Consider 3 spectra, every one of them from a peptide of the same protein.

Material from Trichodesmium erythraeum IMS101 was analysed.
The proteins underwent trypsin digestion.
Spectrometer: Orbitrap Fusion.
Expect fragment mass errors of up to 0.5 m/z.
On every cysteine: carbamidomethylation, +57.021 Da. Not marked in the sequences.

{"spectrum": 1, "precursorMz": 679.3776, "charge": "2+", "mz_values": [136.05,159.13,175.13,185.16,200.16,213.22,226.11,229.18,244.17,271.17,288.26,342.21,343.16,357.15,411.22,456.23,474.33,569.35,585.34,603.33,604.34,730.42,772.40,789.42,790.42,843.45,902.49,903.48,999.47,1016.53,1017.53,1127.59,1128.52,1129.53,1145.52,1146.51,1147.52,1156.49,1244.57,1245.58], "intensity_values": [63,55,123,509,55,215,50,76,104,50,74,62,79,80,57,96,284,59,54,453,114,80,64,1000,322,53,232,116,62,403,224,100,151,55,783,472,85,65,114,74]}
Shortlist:
  IVENLWESVLR (prob. 99%)
Ion assignments: Imm-W (159.13); y1 (175.13); a2 (185.16); b2 (213.22); y2-NH3 (271.17); y2 (288.26); b3 (342.21); b4 (456.23); y4 (474.33); b5 (569.35); y5-H2O (585.34); y5 (603.33); y5 isotope (604.34); y6-NH3 (772.40); y6 (789.42); y6 isotope (790.42); y7 (902.49); y7 isotope (903.48); y8-NH3 (999.47); y8 (1016.53); y8 isotope (1017.53); y9-H2O (1127.59); y9-NH3 (1128.52); y9-NH3 isotope (1129.53); y9 (1145.52); y9 isotope (1146.51); y10 (1244.57); y10 isotope (1245.58)

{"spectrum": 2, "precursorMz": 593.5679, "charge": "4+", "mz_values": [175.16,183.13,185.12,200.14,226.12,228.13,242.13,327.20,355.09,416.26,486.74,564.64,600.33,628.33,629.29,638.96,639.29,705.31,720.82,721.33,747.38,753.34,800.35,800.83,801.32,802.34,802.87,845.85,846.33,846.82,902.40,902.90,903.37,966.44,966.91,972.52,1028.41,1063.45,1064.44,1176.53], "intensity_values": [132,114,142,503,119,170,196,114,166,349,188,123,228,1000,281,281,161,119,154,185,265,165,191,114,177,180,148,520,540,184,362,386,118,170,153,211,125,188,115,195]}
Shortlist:
  NLVLQISGHQRPLDGDPDLQR (prob. 99%)
Ion assignments: y1 (175.16); a2 (200.14); b2 (228.13); b3 (327.20); y3 (416.26); y15³⁺ (564.64); y5 (628.33); y5 isotope (629.29); y12²⁺ (705.31); y20³⁺ (753.34); y7 (800.35); y14²⁺ (802.34); y15²⁺ (846.33); y16²⁺ (902.90); y17²⁺ (966.44); y9 (1028.41)

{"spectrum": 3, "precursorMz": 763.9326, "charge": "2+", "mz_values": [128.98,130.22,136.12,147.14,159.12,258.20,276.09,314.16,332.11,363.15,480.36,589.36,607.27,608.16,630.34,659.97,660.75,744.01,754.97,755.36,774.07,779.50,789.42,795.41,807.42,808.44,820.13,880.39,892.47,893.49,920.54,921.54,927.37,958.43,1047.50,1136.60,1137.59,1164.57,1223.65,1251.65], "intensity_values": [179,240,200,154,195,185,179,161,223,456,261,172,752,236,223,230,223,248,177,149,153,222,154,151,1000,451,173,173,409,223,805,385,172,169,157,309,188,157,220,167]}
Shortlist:
  RPLIPTELPFSEK (prob. 99%)
Ion assignments: a1 or y1-H2O (128.98); y1 (147.14); y2-H2O (258.20); y2 (276.09); y3 (363.15); b4 (480.36); y5-H2O (589.36); y5 (607.27); y5 isotope (608.16); parent-H2O²⁺ (754.97); b7-H2O (789.42); b7 (807.42); b7 isotope (808.44); b8 (920.54); b8 isotope (921.54); y9 (1047.50); a10 (1136.60); b10 (1164.57); a11 (1223.65); b11 (1251.65)

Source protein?
Phosphoenolpyruvate carboxylase (ppc, Q117S5).

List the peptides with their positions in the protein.
IVENLWESVLR (34-44), RPLIPTELPFSEK (548-560), NLVLQISGHQRPLDGDPDLQR (956-976).

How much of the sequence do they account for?
45 of 1038 residues; coverage 4%.